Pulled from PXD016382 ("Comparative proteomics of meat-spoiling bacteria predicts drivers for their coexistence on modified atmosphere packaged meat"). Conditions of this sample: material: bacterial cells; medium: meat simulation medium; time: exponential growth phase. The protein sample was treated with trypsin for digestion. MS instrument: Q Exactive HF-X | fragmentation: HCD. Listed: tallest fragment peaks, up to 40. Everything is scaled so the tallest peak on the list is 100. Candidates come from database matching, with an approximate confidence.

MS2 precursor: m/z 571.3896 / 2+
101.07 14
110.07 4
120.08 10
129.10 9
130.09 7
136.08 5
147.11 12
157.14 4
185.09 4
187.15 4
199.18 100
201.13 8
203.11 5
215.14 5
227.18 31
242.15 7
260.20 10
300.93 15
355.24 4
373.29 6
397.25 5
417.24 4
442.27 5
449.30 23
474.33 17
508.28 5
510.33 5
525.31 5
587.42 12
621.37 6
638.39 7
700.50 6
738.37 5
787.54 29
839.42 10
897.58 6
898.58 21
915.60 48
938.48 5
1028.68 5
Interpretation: LIQSLLTILK
Confidence in the match: almost certain
Chemical formula: C54H100N12O14
Calculated monoisotopic mass: 1140.7482 Da
Precursor mass error: +14.4 ppm
Intensity explained: 79%
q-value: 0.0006
Order not shown by the fragments: none
Interpreted peaks: imm Q = 101.07, y1-H2O = 129.10, y1-NH3 = 130.09, y1 = 147.11, internal LT-CO = 187.15, a2 = 199.18, internal SL = 201.13, internal LT = 215.14, b2 = 227.18, internal IQ = 242.15, y2 = 260.20, b3 = 355.24, y3 = 373.29, b4 = 442.27, y8-H2O^2+ = 449.30, y4 = 474.33, y5 = 587.42, y6 = 700.50, y7 = 787.54, y8-H2O = 897.58, y8-NH3 = 898.58, y8 = 915.60, y9 = 1028.68